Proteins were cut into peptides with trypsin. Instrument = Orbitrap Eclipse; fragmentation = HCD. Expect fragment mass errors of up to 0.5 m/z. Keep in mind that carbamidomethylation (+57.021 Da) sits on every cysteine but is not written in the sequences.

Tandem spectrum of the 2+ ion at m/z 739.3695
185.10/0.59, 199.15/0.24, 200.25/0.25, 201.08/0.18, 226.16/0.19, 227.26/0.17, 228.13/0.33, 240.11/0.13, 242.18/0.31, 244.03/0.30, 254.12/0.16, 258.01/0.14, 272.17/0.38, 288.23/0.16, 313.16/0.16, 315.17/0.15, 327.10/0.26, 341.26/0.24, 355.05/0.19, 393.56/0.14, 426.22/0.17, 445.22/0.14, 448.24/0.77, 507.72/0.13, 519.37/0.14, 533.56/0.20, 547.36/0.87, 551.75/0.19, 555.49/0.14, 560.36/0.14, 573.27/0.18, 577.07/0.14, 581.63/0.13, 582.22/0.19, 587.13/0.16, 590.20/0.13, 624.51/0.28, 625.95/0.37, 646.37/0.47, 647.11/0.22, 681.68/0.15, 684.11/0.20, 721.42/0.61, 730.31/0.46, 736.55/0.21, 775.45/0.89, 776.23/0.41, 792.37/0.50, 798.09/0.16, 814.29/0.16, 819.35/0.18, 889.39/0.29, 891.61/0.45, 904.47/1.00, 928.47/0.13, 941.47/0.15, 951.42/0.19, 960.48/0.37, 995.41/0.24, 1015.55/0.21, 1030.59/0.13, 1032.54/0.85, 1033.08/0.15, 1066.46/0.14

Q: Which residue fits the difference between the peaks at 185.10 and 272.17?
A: The difference is 87.07, which corresponds to serine (S), residue mass 87.03.

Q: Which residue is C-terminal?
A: Arginine, R.

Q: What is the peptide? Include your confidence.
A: ALSSSQEEVVCLR (very high, 99%)

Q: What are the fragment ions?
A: b2+ (185.10), a3+ (244.03), b3-H2O+ (254.12), b3+ (272.17), y2+ (288.23), b4-H2O+ (341.26), y3+ (448.24), y4+ (547.36), y9++ (560.36), y5+ (646.37), precursor-H2O++ (730.31), y6+ (775.45), b8-H2O+ (814.29), y7+ (904.47), b10+ (1030.59), y8+ (1032.54)

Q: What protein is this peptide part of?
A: Kinesin-like protein KIFC1 (Kifc1, Q9QWT9), residues 262 to 274; the same sequence is also encoded elsewhere (other genes: 1).

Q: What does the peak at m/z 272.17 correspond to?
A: The peak at m/z 272.17 comes from b3+, that is, the first 3 residues (ALS), charge 1+.

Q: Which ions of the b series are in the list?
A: b2, b3 and b10.